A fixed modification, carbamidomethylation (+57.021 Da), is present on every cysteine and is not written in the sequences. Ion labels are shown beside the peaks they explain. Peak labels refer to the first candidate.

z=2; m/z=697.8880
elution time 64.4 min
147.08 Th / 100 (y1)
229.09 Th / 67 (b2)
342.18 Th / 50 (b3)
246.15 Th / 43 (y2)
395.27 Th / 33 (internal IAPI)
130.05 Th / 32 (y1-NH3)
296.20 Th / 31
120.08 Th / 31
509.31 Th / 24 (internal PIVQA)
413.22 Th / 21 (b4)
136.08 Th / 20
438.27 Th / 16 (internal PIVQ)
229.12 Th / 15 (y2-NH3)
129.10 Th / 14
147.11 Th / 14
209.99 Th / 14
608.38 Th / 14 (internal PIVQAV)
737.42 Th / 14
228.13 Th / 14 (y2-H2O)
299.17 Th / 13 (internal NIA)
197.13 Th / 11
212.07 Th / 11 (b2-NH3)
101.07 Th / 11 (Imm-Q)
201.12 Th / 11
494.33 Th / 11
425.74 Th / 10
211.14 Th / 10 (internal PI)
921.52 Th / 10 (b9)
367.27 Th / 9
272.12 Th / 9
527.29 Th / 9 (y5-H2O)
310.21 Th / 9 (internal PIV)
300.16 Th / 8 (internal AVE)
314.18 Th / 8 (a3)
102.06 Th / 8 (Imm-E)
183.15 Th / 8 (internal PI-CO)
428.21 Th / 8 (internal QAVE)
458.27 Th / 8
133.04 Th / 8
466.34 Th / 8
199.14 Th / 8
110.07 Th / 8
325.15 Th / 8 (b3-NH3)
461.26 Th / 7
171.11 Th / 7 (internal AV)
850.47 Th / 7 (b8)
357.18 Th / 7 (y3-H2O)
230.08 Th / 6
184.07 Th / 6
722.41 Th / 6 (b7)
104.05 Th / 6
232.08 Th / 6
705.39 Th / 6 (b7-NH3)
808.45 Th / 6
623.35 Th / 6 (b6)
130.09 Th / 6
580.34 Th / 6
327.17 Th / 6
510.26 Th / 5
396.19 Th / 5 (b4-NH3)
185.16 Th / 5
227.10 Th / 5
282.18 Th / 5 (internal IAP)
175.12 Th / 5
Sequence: NNIAPIVQAVEVQ, confident, 99%
Formula: C61H103N17O20
Calculated monoisotopic mass: 1393.7565 Da
Precursor error: +3.5 ppm
Intensity explained: 65%
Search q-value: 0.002
Protein: GRIP and coiled-coil domain-containing protein 2-like (LOC116301995, A0A6P8IJG5)
Location: 1382-1394
Precursor neutral mass: 1393.761 Da
Cleavage: one end was not made by the enzyme

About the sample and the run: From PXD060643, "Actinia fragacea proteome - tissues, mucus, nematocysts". Biological source: Actinia fragacea. Recorded for this sample: extract: SDT buffer protein extract, trypsin digest. Proteins were digested with trypsin. Spectra were acquired by HCD fragmentation; the instrument was Q Exactive HF.